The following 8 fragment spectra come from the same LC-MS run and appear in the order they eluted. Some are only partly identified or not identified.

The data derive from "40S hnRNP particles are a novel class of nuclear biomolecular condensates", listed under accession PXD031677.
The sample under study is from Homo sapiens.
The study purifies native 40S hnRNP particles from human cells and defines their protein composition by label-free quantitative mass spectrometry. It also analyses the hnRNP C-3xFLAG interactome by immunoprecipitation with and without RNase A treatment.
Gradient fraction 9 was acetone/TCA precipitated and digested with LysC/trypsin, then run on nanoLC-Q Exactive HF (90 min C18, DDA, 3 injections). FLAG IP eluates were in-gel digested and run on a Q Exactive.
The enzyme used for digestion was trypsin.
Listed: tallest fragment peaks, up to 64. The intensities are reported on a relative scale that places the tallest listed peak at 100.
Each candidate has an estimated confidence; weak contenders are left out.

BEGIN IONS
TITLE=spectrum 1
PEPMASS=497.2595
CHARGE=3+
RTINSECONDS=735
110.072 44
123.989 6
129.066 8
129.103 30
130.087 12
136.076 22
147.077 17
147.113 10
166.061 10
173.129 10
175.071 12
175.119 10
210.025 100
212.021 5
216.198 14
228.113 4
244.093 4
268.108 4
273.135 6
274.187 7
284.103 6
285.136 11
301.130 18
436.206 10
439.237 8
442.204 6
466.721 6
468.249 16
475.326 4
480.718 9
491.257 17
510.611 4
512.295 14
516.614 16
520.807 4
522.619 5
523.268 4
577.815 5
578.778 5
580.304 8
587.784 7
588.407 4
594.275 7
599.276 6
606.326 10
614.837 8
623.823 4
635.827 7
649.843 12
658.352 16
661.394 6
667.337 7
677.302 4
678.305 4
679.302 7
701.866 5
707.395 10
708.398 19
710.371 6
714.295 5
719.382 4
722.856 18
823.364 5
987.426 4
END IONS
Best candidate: SSSGMGGR[Methyl]APLSRGR
ID confidence: 20%
Not ruled out: SSSGMGGRAPLSR[Methyl]GR (confidence 20%); something else (confidence 60%)
Fragment annotation, assuming the first:
mz,ion
147.077,a2+
175.071,b2+
175.119,y1+
244.093,b3-H2O+
439.237,y13+++
468.249,y14+++
491.257,prec-H2O+++
512.295,y10-NH3++
520.807,y10++
577.815,y11-NH3++
606.326,y12-NH3++
614.837,y12++
649.843,y13-NH3++
658.352,y13++
701.866,y14++

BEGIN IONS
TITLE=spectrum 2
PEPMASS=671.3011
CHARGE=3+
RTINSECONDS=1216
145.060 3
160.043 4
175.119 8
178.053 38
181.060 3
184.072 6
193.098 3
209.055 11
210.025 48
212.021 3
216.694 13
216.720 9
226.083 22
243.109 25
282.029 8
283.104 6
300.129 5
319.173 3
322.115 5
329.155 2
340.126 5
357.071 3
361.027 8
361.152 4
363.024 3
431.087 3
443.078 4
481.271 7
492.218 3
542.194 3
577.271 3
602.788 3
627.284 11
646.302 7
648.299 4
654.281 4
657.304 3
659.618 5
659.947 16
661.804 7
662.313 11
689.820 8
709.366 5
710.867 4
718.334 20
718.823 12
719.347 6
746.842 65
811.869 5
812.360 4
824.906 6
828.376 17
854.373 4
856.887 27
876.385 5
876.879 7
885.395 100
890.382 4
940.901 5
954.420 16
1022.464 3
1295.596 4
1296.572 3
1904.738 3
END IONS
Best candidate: NQGGYGGSSSSSSYGSGRR[Methyl]F
ID confidence: 20%
Not ruled out: NQGGYGGSSSSSSYGSGR[Methyl]RF (confidence 15%); something else (confidence 65%)
Fragment annotation, assuming the first:
mz,ion
145.060,int. GS
226.083,b2-NH3+
243.109,b2+
283.104,b3-NH3+
300.129,b3+
319.173,y2-NH3+
340.126,b4-NH3+
602.788,y11++
646.302,y12++
689.820,y13++
718.334,y14++
746.842,y15++
828.376,y16++
856.887,y17++
876.385,y18-H2O++
876.879,y18-NH3++
885.395,y18++
940.901,y19-NH3++

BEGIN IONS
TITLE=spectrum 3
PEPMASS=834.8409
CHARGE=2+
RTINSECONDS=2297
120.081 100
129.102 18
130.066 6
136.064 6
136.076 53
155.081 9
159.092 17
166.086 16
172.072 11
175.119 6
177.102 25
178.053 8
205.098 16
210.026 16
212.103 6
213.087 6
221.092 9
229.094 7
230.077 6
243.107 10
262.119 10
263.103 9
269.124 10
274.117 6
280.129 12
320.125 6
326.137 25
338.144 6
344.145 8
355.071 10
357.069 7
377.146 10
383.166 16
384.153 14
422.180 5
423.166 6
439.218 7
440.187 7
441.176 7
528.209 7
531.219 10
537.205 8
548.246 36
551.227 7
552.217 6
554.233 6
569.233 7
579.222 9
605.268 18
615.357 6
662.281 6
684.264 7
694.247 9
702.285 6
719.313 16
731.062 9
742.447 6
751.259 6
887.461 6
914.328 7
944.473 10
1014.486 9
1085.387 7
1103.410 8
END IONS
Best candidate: NNPNLMYQDEC[Carbamidomethyl]DR
ID confidence: 65%
Not ruled out: something else (confidence 35%)
Fragment annotation:
mz,ion
136.076,immonium Y
175.119,y1+
229.094,b2+
422.180,b4-H2O+
423.166,b4-NH3+
440.187,b4+
579.222,y4+
694.247,y5+

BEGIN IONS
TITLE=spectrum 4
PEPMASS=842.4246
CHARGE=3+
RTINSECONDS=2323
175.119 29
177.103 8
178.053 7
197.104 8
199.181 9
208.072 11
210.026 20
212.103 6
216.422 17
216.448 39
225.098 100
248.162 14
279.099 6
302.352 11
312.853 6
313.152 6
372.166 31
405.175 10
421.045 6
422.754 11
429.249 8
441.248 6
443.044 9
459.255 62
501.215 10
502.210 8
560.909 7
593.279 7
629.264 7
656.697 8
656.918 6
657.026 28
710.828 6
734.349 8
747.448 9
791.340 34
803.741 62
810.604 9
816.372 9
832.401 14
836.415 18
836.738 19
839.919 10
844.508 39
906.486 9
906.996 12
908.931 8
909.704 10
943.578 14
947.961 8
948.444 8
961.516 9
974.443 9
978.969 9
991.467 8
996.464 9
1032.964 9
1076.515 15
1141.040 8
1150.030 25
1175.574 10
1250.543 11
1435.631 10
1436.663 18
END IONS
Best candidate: DYYDRMYSYPARVPPPPPIAR as its M+1 isotope
ID confidence: 80%
Not ruled out: something else (confidence 20%)
Fragment annotation:
mz,ion
175.119,y1+
279.099,b2+
422.754,y8++
747.448,y7+
791.340,b12++
803.741,y20+++
836.415,prec-NH3+++
844.508,y8+
906.486,y16++
943.578,y9+
1175.574,b20++

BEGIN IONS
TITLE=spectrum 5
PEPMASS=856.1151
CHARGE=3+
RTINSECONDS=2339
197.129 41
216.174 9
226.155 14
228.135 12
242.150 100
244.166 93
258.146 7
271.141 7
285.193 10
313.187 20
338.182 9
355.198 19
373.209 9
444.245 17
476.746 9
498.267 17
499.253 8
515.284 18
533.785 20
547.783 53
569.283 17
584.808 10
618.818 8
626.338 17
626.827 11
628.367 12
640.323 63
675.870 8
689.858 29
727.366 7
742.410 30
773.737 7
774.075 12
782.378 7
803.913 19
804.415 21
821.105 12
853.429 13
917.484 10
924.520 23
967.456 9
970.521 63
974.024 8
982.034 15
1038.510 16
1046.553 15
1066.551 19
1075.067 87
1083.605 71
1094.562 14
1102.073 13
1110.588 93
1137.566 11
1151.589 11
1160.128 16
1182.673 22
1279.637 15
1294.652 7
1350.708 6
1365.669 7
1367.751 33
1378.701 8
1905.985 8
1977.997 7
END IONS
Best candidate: no confident match

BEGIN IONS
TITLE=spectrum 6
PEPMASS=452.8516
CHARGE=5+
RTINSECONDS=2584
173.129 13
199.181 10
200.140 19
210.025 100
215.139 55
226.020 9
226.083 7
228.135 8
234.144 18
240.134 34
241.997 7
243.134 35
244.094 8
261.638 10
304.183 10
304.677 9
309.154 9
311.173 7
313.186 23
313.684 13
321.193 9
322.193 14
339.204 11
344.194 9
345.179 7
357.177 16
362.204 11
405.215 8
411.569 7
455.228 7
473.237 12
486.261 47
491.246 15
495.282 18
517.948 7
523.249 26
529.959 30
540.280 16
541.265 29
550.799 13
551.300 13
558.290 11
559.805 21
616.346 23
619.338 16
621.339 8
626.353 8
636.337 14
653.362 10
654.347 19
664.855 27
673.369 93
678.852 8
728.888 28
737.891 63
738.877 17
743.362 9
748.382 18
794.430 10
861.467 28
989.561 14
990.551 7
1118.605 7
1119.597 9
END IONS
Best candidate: FLKPWLGEGILLSGGDKWSR as its M+1 isotope
ID confidence: 30%
Not ruled out: something else (confidence 70%)
Fragment annotation:
mz,ion
529.959,y15+++
550.799,y10-H2O++
551.300,y10-NH3++
559.805,y10++
616.346,y11++
636.337,y12-NH3++
728.888,y14-H2O++
737.891,y14++
748.382,y6+
794.430,y15++
990.551,b18-H2O++
1118.605,y10+

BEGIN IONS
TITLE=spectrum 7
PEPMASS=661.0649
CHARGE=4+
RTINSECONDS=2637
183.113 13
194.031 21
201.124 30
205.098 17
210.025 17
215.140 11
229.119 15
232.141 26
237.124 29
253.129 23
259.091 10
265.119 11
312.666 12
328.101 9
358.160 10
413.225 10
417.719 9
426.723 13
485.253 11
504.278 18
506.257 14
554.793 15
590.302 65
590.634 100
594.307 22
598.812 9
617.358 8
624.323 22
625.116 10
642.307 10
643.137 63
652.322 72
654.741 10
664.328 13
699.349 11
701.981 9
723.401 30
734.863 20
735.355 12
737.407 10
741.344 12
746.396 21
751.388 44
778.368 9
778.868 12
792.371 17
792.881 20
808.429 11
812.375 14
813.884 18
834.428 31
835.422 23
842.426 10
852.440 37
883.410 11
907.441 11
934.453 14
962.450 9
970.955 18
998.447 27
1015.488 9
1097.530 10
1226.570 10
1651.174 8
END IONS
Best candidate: SRGFGFVTYATVEEVDAAM[Oxidation]NARPH
ID confidence: 99%
Not ruled out: n/a
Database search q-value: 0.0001
Fragment annotation:
mz,ion
253.129,y2+
358.160,int. VEE
417.719,b8-H2O++
426.723,b8++
594.307,y5+
624.323,a6+
652.322,b6+
699.349,b13-H2O++
741.344,y6+
751.388,b7+
778.368,y14++
778.868,y14++ isotope
812.375,y7+
813.884,y15++
834.428,b8-H2O+
835.422,b8-NH3+
852.440,b8+
883.410,y8+
934.453,y9-CH4SO+
998.447,y9+
1015.488,b9+
1097.530,y10+
1226.570,y11+

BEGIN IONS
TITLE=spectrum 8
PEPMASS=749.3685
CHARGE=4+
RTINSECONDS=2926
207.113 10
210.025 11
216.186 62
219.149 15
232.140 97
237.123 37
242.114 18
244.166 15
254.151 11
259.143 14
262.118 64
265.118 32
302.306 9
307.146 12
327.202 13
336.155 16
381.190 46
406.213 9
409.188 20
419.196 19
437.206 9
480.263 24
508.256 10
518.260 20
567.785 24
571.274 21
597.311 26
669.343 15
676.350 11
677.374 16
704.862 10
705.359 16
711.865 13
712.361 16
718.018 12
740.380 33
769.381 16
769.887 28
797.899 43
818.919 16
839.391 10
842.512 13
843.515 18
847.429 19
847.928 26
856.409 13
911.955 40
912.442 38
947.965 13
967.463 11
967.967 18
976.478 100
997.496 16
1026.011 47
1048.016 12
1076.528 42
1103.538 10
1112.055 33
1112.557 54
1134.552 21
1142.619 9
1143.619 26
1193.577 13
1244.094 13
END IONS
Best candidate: GFGFVTYATVEEVDAAMNARPH[Carbamidomethyl]KVDGR
ID confidence: 30%
Not ruled out: GFGFVTYATVEEVDAAM[Carbamidomethyl]NARPHKVDGR (confidence 25%); GFGFVTYATVEEVDAAMNARPHKVD[Carbamidomethyl]GR (confidence 10%); something else (confidence 35%)
Fragment annotation, assuming the first:
mz,ion
232.140,y2+
237.123,int. TY-CO
262.118,b3+
265.118,int. TY
336.155,int. TYA
381.190,a4+
409.188,b4+
480.263,a5+
508.256,b5+
669.343,y11++
704.862,y12++
705.359,y12++ isotope
718.018,y19+++
740.380,y13++
797.899,y14++
847.429,y15++
847.928,y15++ isotope
911.955,y16++
967.463,y17-H2O++
967.967,y17-NH3++
976.478,y17++
1026.011,y18++
1076.528,y19++
1103.538,y20-NH3++
1112.055,y20++
1112.557,y20++ isotope
1193.577,y21++
1244.094,y22++